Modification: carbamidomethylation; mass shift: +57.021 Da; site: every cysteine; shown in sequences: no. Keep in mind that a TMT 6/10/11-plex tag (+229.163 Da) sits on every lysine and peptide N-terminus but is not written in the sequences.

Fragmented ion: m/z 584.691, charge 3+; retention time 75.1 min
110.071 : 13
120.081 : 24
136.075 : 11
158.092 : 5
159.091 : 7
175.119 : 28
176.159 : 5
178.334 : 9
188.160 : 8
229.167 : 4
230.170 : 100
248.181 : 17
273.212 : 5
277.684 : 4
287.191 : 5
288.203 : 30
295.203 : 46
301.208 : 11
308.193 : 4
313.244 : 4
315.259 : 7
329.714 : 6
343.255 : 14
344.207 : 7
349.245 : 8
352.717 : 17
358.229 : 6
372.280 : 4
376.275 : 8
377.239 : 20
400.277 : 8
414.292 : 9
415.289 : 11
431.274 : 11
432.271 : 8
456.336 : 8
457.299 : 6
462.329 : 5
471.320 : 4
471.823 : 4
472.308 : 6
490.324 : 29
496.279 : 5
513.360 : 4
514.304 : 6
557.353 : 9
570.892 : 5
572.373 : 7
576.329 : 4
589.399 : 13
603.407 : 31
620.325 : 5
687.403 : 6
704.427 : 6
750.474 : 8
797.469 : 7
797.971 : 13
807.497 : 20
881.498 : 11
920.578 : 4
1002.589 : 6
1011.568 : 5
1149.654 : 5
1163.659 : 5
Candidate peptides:
1. FLLFGIQDGKR 99%
Modifications: only the fixed ones | Formula: C77[13C]8H136N18[15N]2O19 | Calculated mass: 1751.0500 Da | Share of listed intensity explained: 56% | Protein's organism: Homo sapiens | Neutral mass: 1751.051 Da | Order taken from the database: G9-K10
Fragment assignments: 175.12 y1+; 589.40 y3+; 295.20 y3++; 704.43 y4+; 352.72 y4++; 1002.59 y7+; 1149.65 y8+; 377.24 b1+; 490.32 b2+; 603.41 b3+; 750.47 b4+; 807.50 b5+; 920.58 b6+; 1163.66 b8+; 158.09 y1-NH3+; 572.37 y3-NH3+; 687.40 y4-NH3+; 472.31 b2-H2O+; 349.25 a1+; 462.33 a2+; 415.29 GK internal; 120.08 F immonium; 230.17 intact tag

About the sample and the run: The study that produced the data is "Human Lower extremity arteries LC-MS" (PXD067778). organism=Homo sapiens. The peptides come from proteins digested with trypsin. Recorded with HCD fragmentation (instrument: TripleTOF 5600).